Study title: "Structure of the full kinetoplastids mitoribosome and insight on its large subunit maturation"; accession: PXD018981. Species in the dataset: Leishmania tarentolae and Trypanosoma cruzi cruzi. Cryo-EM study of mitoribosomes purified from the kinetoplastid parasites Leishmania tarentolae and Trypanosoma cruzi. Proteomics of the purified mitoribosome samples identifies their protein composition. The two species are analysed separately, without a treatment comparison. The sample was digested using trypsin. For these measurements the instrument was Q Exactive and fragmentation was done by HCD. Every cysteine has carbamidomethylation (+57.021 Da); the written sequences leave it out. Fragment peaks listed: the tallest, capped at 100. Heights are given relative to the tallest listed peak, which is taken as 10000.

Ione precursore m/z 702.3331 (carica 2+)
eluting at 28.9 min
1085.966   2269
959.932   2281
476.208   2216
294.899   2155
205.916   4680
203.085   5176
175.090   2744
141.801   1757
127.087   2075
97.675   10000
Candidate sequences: {"AMVSSGGGGVTSEHK": "about even"}
Ions assigned: 175.090 is a2, 203.085 is b2, 476.208 is b5